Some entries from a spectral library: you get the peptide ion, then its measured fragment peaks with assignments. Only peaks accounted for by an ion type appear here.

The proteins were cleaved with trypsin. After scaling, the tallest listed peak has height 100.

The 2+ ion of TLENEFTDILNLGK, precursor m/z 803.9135
317.211 6 y3
344.179 24 b3
414.228 5 y4-NH3
431.256 23 y4
441.192 6 b4-NH3
458.217 21 b4
527.312 5 y5-NH3
544.340 30 y5
559.267 5 a5
569.253 5 b5-H2O
570.237 13 b5-NH3
587.258 42 b5
657.432 11 y6
688.352 3 y12-NH3^2
688.850 3 y12-NH3^2 13C
696.849 20 y12^2
706.337 5 a6
716.324 4 b6-H2O
717.301 8 b6-NH3
734.331 12 b6
772.452 21 y7
873.498 40 y8
933.389 3 b8-NH3
950.410 9 b8
1020.571 33 y9
1063.499 4 b9
1149.615 6 y10
1263.661 11 y11
1505.775 7 y13
1606.822 100 p
Assignment confidence: confident

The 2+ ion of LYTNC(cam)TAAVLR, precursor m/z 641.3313
249.154 16 a2
277.152 23 b2
378.197 4 b3
387.265 15 y3
452.733 5 y8^2
458.303 34 y4
529.340 24 y5
575.781 19 y10-H2O^2
630.388 40 y6
632.323 32 p-H2O^2
632.813 12 p-NH3^2
735.303 4 b6-H2O
790.418 37 y7
976.452 4 b9-H2O
987.485 13 y9-H2O
1005.507 100 y9
1150.550 30 y10-H2O
1168.567 41 y10
1281.649 46 p
Assignment confidence: confident

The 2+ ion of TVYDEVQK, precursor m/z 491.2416
258.140 2 y2-NH3
275.167 1 y2
279.092 3 internal-YD
374.233 5 y3
408.134 36 internal-YDE
440.720 2 y7^2
472.201 2 internal-DEVQ
479.209 3 b4
485.272 2 y4-H2O
486.258 3 y4-NH3
503.273 13 y4
507.205 9 internal-VYDE
618.302 23 y5
781.366 100 y6
880.431 2 y7
Assignment confidence: confident

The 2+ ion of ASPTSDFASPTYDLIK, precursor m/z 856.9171
350.130 1 internal-SDF
401.162 12 internal-PTSD
426.194 5 b5-H2O
444.202 1 b5
488.307 1 y4
541.220 2 b6-H2O
548.229 4 internal-PTSDF
559.229 5 b6
619.267 5 internal-PTSDFA
688.288 3 b7-H2O
703.367 1 internal-PTYDLI
706.298 14 b7
759.328 5 b8-H2O
777.334 11 b8
846.357 3 b9-H2O
849.468 11 y7
864.368 5 b9
936.499 15 y8
1007.536 11 y9
1154.614 3 y10
1269.631 2 y11
1536.751 13 y14-H2O
1554.758 100 y14
1641.794 6 y15
1712.829 40 p
Assignment confidence: confident